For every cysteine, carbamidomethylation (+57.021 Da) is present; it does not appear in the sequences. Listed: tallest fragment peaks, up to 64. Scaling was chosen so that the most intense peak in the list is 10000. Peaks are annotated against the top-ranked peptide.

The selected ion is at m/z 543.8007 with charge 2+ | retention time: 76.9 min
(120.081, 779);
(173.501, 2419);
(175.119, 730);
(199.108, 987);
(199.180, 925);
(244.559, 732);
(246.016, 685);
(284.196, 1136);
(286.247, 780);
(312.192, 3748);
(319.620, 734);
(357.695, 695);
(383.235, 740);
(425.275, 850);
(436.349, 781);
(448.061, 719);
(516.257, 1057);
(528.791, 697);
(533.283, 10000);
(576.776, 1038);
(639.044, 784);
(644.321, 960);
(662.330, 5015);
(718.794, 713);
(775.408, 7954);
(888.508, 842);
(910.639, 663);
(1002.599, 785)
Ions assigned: 175.119 is y1 +R; 533.283 is y5; 662.330 is y6 +E; 775.408 is y7 +I; 888.508 is y8 +I; 199.108 is b2 +[Formyl]-VA; 312.192 is b3 +I; 425.275 is b4 +I; 516.257 is y5-NH3; 644.321 is y6-H2O; 284.196 is a3; 120.081 is imm F
Peptide: [Formyl]-VAIIEPGGFR
Estimated confidence: 0.90
Close rivals: -
PTMs: formylation on the N-terminus | Explained intensity: 71% | Species: Mus musculus | Order taken from the database: V1-A2, P6-F9

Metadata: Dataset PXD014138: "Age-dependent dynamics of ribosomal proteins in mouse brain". Organism(s): Mus musculus. Sample conditions: strain: CD-1 IGS. The protease here was trypsin. The instrument was Orbitrap Fusion.